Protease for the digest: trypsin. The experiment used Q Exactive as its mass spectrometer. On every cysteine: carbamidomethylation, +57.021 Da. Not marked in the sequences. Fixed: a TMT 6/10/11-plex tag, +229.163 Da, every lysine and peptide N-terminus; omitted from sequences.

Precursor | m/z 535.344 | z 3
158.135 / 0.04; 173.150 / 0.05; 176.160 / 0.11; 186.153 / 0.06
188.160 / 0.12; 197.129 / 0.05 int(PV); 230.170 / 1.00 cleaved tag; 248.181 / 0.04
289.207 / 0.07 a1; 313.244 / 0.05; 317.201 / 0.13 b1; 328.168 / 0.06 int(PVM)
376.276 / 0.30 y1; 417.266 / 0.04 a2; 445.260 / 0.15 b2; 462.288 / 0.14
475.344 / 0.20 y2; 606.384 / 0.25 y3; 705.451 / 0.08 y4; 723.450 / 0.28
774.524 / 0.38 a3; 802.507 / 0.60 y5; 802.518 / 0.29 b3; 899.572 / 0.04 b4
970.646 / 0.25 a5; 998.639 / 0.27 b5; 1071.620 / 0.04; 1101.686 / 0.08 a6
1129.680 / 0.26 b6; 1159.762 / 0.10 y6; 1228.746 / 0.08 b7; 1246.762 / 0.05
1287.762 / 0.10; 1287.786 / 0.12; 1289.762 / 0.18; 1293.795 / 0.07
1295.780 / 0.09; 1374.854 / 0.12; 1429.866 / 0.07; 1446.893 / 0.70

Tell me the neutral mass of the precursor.
Multiplying (m/z − 1.00728) by 3 gives a neutral mass of 1603.010 Da.

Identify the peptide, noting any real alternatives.
SQKPVMVK (99%)

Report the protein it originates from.
Large ribosomal subunit protein eL28 (RPL28, P46779), residues 120 to 127.